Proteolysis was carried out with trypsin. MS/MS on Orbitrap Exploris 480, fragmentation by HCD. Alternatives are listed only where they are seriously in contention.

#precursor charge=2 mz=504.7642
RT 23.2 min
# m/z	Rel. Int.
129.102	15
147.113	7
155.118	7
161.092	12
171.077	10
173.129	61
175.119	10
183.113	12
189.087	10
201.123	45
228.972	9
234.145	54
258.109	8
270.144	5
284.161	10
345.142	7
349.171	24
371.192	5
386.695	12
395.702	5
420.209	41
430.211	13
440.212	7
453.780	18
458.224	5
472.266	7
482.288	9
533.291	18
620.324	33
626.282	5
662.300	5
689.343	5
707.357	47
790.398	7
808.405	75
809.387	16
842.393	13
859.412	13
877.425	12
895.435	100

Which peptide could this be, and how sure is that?
ISTSSIADSK [0.99]

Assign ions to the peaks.
129.102 = y1-H2O, 147.113 = y1, 161.092 = internal-ST-CO, 171.077 = internal-ST-H2O, 173.129 = a2, 183.113 = b2-H2O, 189.087 = internal-ST, 201.123 = b2, 234.145 = y2, 284.161 = b3-H2O, 349.171 = y3, 371.192 = b4-H2O, 395.702 = y8-H2O 2+, 420.209 = y4, 458.224 = b5-H2O, 533.291 = y5, 620.324 = y6, 689.343 = y7-H2O, 707.357 = y7, 790.398 = y8-H2O, 808.405 = y8, 877.425 = y9-H2O, 895.435 = y9

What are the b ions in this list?
b2.

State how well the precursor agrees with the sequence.
A theoretical m/z of 504.7640 puts the error at +0.3 ppm.

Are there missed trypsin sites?
No missed sites.

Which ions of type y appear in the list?
y1, y2, y3, y4, y5, y6, y7, y8 and y9.